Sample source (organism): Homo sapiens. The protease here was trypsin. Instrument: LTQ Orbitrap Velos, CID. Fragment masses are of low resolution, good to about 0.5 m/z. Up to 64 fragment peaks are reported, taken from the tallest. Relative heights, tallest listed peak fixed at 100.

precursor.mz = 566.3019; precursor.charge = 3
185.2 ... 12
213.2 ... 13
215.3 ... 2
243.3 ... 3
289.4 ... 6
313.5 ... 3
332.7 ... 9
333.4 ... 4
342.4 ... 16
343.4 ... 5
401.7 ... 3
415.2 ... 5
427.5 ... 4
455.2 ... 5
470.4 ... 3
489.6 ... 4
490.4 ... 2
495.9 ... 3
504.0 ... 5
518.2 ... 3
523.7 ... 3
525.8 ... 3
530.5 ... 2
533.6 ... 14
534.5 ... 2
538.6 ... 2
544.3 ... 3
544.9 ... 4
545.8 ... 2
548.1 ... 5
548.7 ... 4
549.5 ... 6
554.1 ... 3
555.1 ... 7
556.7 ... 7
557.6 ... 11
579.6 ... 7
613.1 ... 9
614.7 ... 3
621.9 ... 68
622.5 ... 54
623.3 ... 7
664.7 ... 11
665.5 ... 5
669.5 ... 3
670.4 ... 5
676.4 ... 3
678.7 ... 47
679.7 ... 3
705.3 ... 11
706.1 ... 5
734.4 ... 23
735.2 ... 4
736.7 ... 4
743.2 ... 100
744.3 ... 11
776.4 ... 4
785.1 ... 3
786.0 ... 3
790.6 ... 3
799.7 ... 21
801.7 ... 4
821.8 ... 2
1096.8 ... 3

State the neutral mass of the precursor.
1695.884 Da, which is the difference m/z − 1.00728 multiplied by 3.

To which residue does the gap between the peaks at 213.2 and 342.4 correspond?
The residue mass of glutamate (E) is 129.0, which matches the gap of 129.2.

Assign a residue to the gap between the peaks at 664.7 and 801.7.
A difference of 137.0 is observed; it matches histidine (H), residue mass 137.1.

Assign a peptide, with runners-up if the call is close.
VLEIPSKEHPYDAAK (secure, 99%)

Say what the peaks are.
185.2 a2, 213.2 b2, 289.4 y3, 332.7 y6^2, 342.4 b3, 533.6 y14^3, 549.5 y5-H2O, 613.1 y11-H2O^2, 621.9 y11^2, 664.7 y6, 665.5 y6 iso1, 678.7 y12^2, 705.3 b12^2, 734.4 y13-H2O^2 or y13-NH3^2, 743.2 y13^2, 799.7 y14^2, 801.7 y7

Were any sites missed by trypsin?
The number of missed sites is 1: after K7.

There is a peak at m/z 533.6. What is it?
mz=533.6; ion=y14^3; description=the last 14 residues (LEIPSKEHPYDAAK), charge 3+